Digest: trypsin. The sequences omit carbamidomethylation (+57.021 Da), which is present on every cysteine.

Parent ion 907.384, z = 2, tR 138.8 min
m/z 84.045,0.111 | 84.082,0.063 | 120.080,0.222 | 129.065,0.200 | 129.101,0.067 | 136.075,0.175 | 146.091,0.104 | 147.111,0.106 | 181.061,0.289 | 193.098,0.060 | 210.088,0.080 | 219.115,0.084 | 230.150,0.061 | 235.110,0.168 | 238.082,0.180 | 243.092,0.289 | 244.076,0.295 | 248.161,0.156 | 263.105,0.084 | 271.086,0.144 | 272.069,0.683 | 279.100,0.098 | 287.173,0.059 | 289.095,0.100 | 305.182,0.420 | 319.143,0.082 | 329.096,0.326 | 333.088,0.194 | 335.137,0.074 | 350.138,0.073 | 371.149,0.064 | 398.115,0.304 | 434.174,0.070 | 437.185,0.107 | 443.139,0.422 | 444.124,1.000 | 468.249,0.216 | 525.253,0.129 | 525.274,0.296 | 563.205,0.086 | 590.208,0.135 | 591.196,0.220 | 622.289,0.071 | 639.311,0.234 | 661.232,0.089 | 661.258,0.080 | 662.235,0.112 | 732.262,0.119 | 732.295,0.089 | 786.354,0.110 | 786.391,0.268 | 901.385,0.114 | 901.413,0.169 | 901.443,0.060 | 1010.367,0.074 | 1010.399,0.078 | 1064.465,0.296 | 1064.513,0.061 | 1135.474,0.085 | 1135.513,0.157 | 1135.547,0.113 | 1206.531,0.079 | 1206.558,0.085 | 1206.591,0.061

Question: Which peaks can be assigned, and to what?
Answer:
- 84.045: immonium Q-NH3
- 84.082: immonium K-NH3
- 120.080: immonium F
- 129.101: y(1)-H2O
- 136.075: immonium Y
- 147.111: y(1)
- 219.115: internal-FA
- 230.150: y(2)-H2O
- 235.110: internal-AY
- 248.161: y(2)
- 263.105: internal-DF
- 271.086: b(2)-H2O
- 272.069: b(2)-NH3
- 279.100: internal-YD
- 287.173: y(3)-H2O
- 289.095: b(2)
- 305.182: y(3)
- 319.143: internal-FNG
- 329.096: b(3)-NH3
- 333.088: internal-CGD
- 335.137: internal-NGY
- 350.138: internal-AYD
- 434.174: internal-DFNG
- 443.139: b(4)-H2O
- 444.124: b(4)-NH3
- 468.249: y(4)
- 525.274: y(5)
- 590.208: b(5)-H2O
- 591.196: b(5)-NH3
- 622.289: y(6)-NH3
- 639.311: y(6)
- 661.232: b(6)-H2O
- 662.235: b(6)-NH3
- 732.262: b(7)-H2O
- 786.391: y(7)
- 901.413: y(8)
- 1010.367: b(9)-H2O
- 1064.465: y(9)
- 1135.513: y(10)
- 1206.531: y(11)

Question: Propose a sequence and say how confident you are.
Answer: QCGDFAAYDFNGYGTK
Reliability: near certain